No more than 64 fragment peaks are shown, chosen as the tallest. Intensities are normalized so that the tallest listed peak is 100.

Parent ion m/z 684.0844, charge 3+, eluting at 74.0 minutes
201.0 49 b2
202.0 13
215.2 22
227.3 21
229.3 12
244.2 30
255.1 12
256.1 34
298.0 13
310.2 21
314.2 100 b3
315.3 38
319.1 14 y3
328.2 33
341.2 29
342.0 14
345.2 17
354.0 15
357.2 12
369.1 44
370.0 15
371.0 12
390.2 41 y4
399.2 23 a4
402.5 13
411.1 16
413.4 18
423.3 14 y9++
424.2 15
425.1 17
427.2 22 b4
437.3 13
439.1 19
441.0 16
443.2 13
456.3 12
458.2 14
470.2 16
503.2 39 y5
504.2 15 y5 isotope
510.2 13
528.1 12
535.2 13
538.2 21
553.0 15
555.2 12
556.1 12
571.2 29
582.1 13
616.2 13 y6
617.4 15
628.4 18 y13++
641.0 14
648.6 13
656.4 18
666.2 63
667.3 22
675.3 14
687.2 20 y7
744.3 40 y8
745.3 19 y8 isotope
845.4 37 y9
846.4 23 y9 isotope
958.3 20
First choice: TVLIPSAIPSIITGAILASGR
Confidence: confident, 99%
Formula: C93H164N24O27
Monoisotopic mass: 2049.2198 Da
Precursor mass error: +5.6 ppm
Explained intensity: 35%
Cleavages seen: 11 of 20
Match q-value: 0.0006
Protein: Probable ABC transporter permease protein YqgI (yqgI, P46340)
Location: 180-200
Taxon: Bacillus subtilis
Observed mass: 2049.231 Da
Residues the ladder does not order: T1-V2, P5-I8, P9-I12, S19-R21

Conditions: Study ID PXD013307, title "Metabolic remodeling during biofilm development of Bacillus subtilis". Species: Bacillus subtilis subsp. subtilis NCIB 3610 = ATCC 6051 = DSM 10. Cell pellets lysed in 6 M guanidine HCl with heating, methanol precipitation, reduction/alkylation (TCEP/CAA) in urea, overnight trypsin digestion, Strata-X desalting; peptides analysed by nanoLC-MS/MS on Orbitrap instruments. The proteins underwent trypsin digestion. Ions fragmented via HCD. Fragments were measured at unit resolution, so match them within 0.5 m/z.